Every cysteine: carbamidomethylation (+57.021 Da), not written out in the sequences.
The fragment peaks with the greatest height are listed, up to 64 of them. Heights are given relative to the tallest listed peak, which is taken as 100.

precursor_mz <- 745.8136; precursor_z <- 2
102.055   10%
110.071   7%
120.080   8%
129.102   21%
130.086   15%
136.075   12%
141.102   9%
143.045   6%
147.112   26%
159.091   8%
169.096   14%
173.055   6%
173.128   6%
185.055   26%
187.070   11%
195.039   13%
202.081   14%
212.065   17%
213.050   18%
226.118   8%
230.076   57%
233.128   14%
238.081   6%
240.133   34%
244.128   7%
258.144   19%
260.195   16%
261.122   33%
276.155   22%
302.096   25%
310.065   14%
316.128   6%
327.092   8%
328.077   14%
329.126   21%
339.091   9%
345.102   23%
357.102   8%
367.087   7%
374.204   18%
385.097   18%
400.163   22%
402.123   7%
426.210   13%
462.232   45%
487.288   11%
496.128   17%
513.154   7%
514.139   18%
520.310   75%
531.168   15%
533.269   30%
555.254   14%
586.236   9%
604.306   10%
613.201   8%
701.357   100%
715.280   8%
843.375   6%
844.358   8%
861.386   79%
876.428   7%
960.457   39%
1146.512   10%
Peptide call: DNDGEVCPAAWEK [99%]
Molecular formula: C62H91N17O24S; Calculated monoisotopic mass: 1489.6144 Da; Precursor error: -1.1 ppm; Neutral mass: 1489.613 Da
Ion assignments: y6 (701.36); y7 (861.39); b2 (230.08); y3 (462.23); y8 (960.46); PAA internal (240.13); y4 (533.27); y1 (147.11); DGE internal (302.10); b3 (345.10); y2 (276.16); CPAA internal (400.16); CPA internal (329.13); y1-H2O (129.10); y2-H2O (258.14); b4-NH3 (385.10); b2-NH3 (213.05); b5-NH3 (514.14); b2-H2O (212.07); b5 (531.17); y1-NH3 (130.09); PAAWE internal (555.25); PA internal (169.10); a2 (202.08); b3-NH3 (328.08); PAAW internal (426.21); GE internal (187.07); y5 (604.31); y10 (1146.51); immonium E (102.06); PA-CO internal (141.10); b6-NH3 (613.20); b3-H2O (327.09); y7-NH3 (844.36); immonium W (159.09); b5-H2O (513.15); b4 (402.12); WE internal (316.13); DG internal (173.06); y7-H2O (843.38)

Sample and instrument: Digestion of the proteins employed trypsin. The measurements were made on Q Exactive. Processing: isotope clusters collapsed and converted to charge 1; other peaks left as measured.